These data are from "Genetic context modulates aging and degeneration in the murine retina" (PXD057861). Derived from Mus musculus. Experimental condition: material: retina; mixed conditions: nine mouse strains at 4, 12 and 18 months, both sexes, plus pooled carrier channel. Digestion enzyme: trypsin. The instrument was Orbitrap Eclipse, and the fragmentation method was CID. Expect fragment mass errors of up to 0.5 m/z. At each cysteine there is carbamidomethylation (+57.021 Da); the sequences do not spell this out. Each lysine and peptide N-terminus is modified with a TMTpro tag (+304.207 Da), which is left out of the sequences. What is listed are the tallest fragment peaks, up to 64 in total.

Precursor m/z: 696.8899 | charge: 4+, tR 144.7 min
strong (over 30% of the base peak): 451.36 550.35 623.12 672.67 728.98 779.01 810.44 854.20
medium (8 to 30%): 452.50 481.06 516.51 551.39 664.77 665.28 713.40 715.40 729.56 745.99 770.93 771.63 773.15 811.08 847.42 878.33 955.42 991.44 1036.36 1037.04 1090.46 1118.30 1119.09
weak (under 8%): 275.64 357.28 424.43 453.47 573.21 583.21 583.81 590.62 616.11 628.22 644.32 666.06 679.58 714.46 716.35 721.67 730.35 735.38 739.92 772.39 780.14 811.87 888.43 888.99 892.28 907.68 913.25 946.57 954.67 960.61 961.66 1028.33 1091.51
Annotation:
m/z 451.36: y1+ +K
m/z 550.35: y2+ +V
m/z 275.64: y2++
m/z 713.40: y3+ +Y
m/z 357.28: y3++
m/z 991.44: y5+ +DY
m/z 664.77: y8++ +YSS
m/z 770.93: y10++ +VL
m/z 913.25: y13++ +ANV
m/z 847.42: b5+
m/z 960.61: b6+ +I
m/z 516.51: b7++ +A
m/z 623.12: b9++ +NV
m/z 672.67: b10++ +V
m/z 728.98: b11++ +L
m/z 810.44: b12++ +Y
m/z 854.20: b13++ +S
m/z 955.42: b15++ +SD
m/z 1037.04: b16++ +Y
m/z 1118.30: b17++ +Y
m/z 452.50: y1+ iso1
m/z 551.39: y2+ iso1
m/z 714.46: y3+ iso1
m/z 961.66: b6+ iso1
Putative peptide: VSVEQIANVVLYSSDYYVK - high
Chemical formula: C116[13C]14H204N24[15N]4O38
Monoisotopic mass: 2783.5242 Da
Error: +2.2 ppm
Matched intensity: 64%
Taxon: Mus musculus